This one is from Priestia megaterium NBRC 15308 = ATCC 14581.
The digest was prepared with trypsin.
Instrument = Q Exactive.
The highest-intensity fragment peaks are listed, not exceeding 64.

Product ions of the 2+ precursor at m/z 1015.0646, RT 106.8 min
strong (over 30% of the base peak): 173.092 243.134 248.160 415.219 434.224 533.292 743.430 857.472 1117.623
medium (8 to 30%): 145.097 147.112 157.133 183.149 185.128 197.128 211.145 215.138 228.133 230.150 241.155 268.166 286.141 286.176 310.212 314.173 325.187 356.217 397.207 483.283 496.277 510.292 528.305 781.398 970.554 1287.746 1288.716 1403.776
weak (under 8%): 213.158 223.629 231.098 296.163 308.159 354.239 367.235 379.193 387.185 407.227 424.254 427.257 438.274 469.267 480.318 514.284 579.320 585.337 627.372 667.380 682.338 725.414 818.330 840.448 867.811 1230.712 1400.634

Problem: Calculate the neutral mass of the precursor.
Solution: A neutral mass of 2028.115 Da follows from (m/z − 1.00728) × 2.

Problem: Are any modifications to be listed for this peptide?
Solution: Nope.

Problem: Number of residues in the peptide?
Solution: 19 residues.

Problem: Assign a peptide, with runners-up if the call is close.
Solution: TALEIVDGLFLNPLVGETK
ID confidence: 99%

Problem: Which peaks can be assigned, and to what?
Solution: 147.112 [y1], 248.160 [y2], 434.224 [y4], 533.292 [y5], 743.430 [y7], 857.472 [y8], 970.554 [y9], 1117.623 [y10], 1230.712 [y11], 173.092 [b2], 286.176 [b3], 415.219 [b4], 528.305 [b5], 627.372 [b6], 230.150 [y2-H2O], 725.414 [y7-H2O], 840.448 [y8-NH3], 268.166 [b3-H2O], 397.207 [b4-H2O], 510.292 [b5-H2O], 145.097 [a2], 157.133 [internal AL-CO], 183.149 [internal PL-CO], 185.128 [internal AL], 211.145 [internal PL], 213.158 [internal IV], 215.138 [internal LE-CO], 228.133 [internal LN], 231.098 [internal ET], 243.134 [internal LE], 286.141 [internal DGL], 296.163 [internal ALE-H2O], 310.212 [internal PLV], 314.173 [internal ALE], 325.187 [internal LNP], 356.217 [internal LEI], 367.235 [internal PLVG], 387.185 [internal VGET], 424.254 [internal NPLV], 427.257 [internal ALEI], 438.274 [internal LNPL], 496.277 [internal PLVGE]

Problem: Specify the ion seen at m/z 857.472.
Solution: Peak m/z 857.472 -> y8: the last 8 residues (NPLVGETK), charge 1+.

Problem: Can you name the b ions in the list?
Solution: b2, b3, b4, b5 and b6.

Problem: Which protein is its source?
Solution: Sulfate adenylyltransferase (sat, A0A0B6AI89), residues 202 to 220.

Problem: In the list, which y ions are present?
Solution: y1, y2, y4, y5, y7, y8, y9, y10 and y11.